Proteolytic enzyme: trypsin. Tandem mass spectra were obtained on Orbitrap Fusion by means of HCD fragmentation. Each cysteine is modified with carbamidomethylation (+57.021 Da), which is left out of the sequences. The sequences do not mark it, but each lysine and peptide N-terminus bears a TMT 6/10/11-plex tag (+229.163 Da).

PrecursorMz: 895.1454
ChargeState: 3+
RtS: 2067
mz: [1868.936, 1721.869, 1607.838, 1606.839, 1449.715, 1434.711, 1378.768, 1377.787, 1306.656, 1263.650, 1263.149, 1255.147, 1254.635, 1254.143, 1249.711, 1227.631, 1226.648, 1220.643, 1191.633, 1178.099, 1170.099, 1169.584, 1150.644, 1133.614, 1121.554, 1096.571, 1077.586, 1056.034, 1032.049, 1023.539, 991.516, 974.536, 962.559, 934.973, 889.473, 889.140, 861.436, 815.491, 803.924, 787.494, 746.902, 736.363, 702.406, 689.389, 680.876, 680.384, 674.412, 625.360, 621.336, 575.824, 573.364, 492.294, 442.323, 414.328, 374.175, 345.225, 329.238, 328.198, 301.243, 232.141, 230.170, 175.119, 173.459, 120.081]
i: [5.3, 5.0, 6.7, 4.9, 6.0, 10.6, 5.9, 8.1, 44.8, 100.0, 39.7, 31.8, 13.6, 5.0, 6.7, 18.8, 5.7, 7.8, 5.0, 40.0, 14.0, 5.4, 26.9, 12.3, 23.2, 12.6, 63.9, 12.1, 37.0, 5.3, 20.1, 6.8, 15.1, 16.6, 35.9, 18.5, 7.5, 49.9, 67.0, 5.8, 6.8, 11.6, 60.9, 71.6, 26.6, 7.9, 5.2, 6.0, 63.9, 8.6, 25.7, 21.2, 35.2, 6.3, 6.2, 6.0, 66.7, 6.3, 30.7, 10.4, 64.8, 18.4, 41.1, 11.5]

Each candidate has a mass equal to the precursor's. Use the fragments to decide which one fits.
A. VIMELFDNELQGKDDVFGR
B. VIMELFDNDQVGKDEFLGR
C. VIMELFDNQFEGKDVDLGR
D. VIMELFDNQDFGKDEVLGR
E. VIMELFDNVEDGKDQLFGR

Answer: B

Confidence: very high, 99%
Labelled peaks:
689.39: y(10)²⁺
803.92: y(12)²⁺
329.24: b(1)
230.17: cleaved tag
621.34: y(5)
1077.59: b(7)
702.41: b(4)
815.49: b(5)
1306.66: b(9)
1178.10: y(18)²⁺
1032.05: b(14)²⁺
889.47: prec-NH3³⁺
442.32: b(2)
1255.15: b(18)²⁺
301.24: a(1)
1150.64: y(8)
680.88: y(10)-NH3²⁺
573.36: b(3)
1121.55: y(17)²⁺
492.29: y(4)
991.52: y(15)²⁺
889.14: prec-H2O³⁺
175.12: y(1)
934.97: y(14)²⁺
962.56: b(6)
1170.10: b(16)²⁺
1096.57: b(15)²⁺
1133.61: y(8)-NH3
1056.03: y(16)²⁺
736.36: y(6)
120.08: imm. F
1434.71: b(10)
232.14: y(2)
575.82: y(8)²⁺
680.38: y(10)-H2O²⁺
861.44: y(13)²⁺
746.90: y(11)²⁺
974.54: b(13)²⁺
1249.71: y(9)
1607.84: y(12) 13C
328.20: y(3)-NH3
414.33: a(2)
374.18: int(IME)
345.23: y(3)
625.36: y(9)²⁺
787.49: a(5)
1226.65: b(17)²⁺
1169.58: y(18)-NH3²⁺
1023.54: b(14)-NH3²⁺
1868.94: y(14)
674.41: a(4)
1721.87: y(13)
1191.63: b(8)
1606.84: y(12)